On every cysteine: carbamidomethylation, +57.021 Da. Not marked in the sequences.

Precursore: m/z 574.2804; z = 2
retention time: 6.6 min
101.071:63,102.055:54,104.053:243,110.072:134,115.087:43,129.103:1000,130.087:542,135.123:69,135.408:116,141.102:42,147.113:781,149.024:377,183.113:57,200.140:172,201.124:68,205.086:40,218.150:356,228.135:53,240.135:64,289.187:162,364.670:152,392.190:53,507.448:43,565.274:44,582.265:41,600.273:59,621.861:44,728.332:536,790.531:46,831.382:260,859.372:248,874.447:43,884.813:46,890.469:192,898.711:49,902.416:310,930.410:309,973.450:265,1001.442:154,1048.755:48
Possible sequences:
#1 ENREAQMAAK: 99%
Calculated mass: 1146.5452 Da
Share of listed intensity explained: 79%
Bonds covered: 5 of 9
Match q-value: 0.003
Protein's organism: Mus musculus
Assigned peaks:
m/z 101.07: Imm-Q
m/z 102.06: a1
m/z 104.05: Imm-M
m/z 129.10: y1-18
m/z 130.09: y1-17
m/z 147.11: y1
m/z 200.14: y2-18
m/z 201.12: y2-17
m/z 218.15: y2
m/z 289.19: y3
m/z 364.67: b6^2
m/z 565.27: p-18^2
m/z 582.27: b5-18
m/z 600.27: b5
m/z 728.33: b6
m/z 831.38: a7
m/z 859.37: b7
m/z 902.42: a8
m/z 930.41: b8
m/z 973.45: a9
m/z 1001.44: b9

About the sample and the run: Source species: Mus musculus. enzyme=trypsin. Method used for fragmentation: HCD.